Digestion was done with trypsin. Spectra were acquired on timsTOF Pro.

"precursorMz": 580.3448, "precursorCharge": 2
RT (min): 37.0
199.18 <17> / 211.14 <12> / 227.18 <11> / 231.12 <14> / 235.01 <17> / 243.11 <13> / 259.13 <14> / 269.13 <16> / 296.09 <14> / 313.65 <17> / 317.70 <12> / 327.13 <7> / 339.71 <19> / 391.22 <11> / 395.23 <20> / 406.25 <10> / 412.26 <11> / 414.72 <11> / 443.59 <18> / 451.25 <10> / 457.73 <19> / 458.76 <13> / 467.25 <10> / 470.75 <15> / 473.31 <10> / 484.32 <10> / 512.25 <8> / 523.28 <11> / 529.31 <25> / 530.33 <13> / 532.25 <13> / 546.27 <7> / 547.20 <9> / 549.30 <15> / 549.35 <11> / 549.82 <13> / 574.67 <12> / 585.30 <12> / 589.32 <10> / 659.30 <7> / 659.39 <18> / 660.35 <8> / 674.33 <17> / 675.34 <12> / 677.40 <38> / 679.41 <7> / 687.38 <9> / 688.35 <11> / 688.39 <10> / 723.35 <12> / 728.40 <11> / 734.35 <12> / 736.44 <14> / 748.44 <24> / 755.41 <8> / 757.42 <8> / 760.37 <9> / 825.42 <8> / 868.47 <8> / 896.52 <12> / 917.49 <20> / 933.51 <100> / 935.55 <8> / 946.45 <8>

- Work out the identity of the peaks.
  473.31 -> y(4), 530.33 -> y(5) +G, 677.40 -> y(6) +F, 748.44 -> y(7) +A, 933.51 -> y(9) +GQ, 227.18 -> b(2) +LI, 412.26 -> b(4) +GQ, 687.38 -> b(7) +AFG, 458.76 -> y(9)-NH3++, 395.23 -> b(4)-NH3, 199.18 -> a(2), 659.39 -> a(7)

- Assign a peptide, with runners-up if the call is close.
  #1 LIGQAFGNVIK, probability 99%

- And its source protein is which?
  histidine kinase (ntrY, Q57D22), residues 640 to 650.